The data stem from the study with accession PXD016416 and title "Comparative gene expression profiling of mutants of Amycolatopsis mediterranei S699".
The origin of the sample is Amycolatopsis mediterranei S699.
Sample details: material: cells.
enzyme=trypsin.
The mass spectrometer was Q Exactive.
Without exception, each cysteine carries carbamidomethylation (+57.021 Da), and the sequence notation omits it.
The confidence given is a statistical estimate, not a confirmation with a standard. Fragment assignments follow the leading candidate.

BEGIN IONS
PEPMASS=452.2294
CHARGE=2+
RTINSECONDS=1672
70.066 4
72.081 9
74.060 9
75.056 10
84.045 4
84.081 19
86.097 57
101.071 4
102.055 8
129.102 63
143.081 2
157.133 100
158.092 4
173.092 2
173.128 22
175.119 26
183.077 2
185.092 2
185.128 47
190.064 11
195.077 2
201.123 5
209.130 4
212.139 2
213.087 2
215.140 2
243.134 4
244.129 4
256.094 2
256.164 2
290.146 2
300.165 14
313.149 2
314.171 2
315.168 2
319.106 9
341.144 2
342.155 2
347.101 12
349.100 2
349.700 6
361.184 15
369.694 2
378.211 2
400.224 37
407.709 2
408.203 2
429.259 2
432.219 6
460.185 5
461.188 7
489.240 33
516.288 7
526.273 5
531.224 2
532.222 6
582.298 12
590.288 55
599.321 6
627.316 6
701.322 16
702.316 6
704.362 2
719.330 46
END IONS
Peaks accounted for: 175.12 y1 +R, 290.15 y2 +D, 361.18 y3 +A, 432.22 y4 +A, 489.24 y5 +G, 590.29 y6 +T, 719.33 y7 +E, 185.13 b2 +AL, 314.17 b3 +E, 158.09 y1-NH3, 701.32 y7-H2O, 407.71 y8-H2O^2, 157.13 a2, 143.08 AA internal, 215.14 LE-CO internal, 243.13 LE internal, 74.06 imm. T, 84.05 imm. E-H2O, 86.10 imm. L/I, 102.06 imm. E
Putative peptide: ALETGAADR, 99%
Modified residues: none | Molecular formula: C36H62N12O15 | Monoisotopic mass: 902.4458 Da | Intensity explained: 57% | Backbone bonds with an ion: 7 of 8 | Protein: biotin--[biotin carboxyl-carrier protein] ligase (RAM_04955, A0A9R0NRS6) | Neutral mass: 902.444 Da | Stretches of unproven order: A1-L2